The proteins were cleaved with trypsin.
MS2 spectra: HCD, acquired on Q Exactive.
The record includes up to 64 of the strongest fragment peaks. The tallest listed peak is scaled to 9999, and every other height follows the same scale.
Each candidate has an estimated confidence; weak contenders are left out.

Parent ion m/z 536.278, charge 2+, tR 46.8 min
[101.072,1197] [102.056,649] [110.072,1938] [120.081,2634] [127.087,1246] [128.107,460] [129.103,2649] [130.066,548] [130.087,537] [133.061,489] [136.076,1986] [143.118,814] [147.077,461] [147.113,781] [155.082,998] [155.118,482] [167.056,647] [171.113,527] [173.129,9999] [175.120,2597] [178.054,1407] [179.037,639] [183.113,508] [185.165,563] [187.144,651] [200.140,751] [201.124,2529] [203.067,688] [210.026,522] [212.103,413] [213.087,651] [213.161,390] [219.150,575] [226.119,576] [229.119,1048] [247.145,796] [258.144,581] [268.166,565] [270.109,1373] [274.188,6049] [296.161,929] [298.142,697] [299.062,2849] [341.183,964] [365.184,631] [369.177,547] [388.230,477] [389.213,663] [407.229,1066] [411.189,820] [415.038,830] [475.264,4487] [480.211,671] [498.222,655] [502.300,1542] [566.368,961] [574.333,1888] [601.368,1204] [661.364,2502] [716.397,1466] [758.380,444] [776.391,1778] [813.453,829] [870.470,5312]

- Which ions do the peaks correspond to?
  y1: 175.120
y2: 274.188
y3: 388.230
y4: 475.264
y5: 574.333
y6: 661.364
y7: 776.391
b3: 296.161
b4: 411.189
b5: 498.222
y7-H2O: 758.380
b5-H2O: 480.211
a2: 155.082
a3: 268.166
immonium Q: 101.072

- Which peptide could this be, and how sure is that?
  [Gln->pyro-Glu]-QALDSVSNVR, high

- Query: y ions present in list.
  y1, y2, y3, y4, y5, y6 and y7.

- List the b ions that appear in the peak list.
  b3, b4 and b5.